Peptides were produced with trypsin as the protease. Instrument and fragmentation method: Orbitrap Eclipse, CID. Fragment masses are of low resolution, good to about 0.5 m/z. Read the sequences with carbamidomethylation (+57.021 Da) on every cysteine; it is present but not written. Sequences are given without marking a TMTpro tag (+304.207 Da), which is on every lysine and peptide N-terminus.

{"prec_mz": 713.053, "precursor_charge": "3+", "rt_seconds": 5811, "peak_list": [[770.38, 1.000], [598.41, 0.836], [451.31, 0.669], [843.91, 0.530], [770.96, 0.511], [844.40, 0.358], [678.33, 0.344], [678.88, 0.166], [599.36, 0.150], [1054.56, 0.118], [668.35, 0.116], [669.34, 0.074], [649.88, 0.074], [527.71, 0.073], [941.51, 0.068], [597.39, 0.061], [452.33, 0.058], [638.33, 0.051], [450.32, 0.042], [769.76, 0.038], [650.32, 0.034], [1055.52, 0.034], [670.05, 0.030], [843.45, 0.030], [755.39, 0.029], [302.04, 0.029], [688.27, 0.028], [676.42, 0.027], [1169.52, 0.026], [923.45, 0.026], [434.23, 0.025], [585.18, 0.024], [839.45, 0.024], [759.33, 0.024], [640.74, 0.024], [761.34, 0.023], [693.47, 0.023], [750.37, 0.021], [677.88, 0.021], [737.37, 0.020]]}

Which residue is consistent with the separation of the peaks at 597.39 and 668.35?
The gap equals 70.96 and corresponds to alanine (A), which has a residue mass of 71.04.

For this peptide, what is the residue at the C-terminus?
Lysine, i.e. K.

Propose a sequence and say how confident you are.
EYASWLDEGALFK, 99%

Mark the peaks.
434.23 [b1] | 451.31 [y1] | 452.33 [y1 M+1] | 527.71 [b6²⁺] | 597.39 [b2] | 598.41 [y2] | 599.36 [y2 M+1] | 649.88 [b8²⁺] | 668.35 [b3] | 678.33 [b9²⁺] | 693.47 [y3-H2O] | 737.37 [b4-H2O] | 755.39 [b4] | 770.38 [b11²⁺] | 770.96 [y11²⁺] | 839.45 [y5] | 843.91 [b12²⁺] | 923.45 [b5-H2O] | 941.51 [b5] | 1054.56 [b6] | 1055.52 [b6 M+1] | 1169.52 [b7]

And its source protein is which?
Methionine synthase (KY5_1460c, A0A291Q4M2), residues 942 to 954 (shared; other genes: 1).

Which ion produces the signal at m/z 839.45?
m/z 839.45: y5, the last 5 residues (GALFK), charge 1+.

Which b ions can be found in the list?
b1, b2, b3, b4, b5, b6, b7, b8, b9, b11 and b12.